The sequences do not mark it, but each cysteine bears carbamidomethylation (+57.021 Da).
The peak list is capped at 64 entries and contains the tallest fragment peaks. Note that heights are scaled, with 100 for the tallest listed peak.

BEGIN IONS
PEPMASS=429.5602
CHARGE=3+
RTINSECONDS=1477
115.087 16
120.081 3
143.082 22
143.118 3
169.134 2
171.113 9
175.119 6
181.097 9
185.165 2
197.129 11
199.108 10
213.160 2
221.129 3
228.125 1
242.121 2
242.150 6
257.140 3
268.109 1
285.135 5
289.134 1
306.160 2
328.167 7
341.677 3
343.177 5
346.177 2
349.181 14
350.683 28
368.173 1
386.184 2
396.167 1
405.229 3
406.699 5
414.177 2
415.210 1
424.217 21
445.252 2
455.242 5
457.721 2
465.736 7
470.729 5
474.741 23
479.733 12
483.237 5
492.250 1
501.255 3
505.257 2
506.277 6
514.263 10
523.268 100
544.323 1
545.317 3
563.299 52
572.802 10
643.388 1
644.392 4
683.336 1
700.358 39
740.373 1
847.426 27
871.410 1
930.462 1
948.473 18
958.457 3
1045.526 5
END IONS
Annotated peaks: a2 (115.087), immonium F (120.081), b2 (143.082), int. AV-CO (143.118), int. VP-CO (169.134), int. AV (171.113), y1 (175.119), int. PT-H2O (181.097), int. VP (197.129), int. PT (199.108), b3 (242.150), int. FH-CO (257.140), int. FH (285.135), y2-NH3 (289.134), y2 (306.160), int. PTF-H2O (328.167), y6-H2O++ (341.677), int. PTF (346.177), y9+++ (349.181), y6++ (350.683), int. TFH-H2O (368.173), int. TFH (386.184), y3 (405.229), y7-H2O++ (415.210), y7++ (424.217), y8-H2O++ (465.736), y8++ (474.741), int. PTFH (483.237), y4 (506.277), y9-H2O++ (514.263), y9++ (523.268), y5 (563.299), y10++ (572.802), y6-NH3 (683.336), y6 (700.358), y7 (847.426), y8-H2O (930.462), y8 (948.473), y9 (1045.526)
ID: AAVPTFHGTVMR (prob. 99%)
Modified residues: none
Chemical formula: C57H91N17O15S
Calculated mass: 1285.6601 Da
Precursor mass error: -1.1 ppm
Matched intensity: 88%
Cleavages seen: 10 of 11
Residues whose order the peaks leave open: none

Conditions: Sample organism: Ferrimicrobium acidiphilum DSM 19497. Protein digestion was performed with trypsin. Spectra from Orbitrap Fusion, fragmentation method HCD.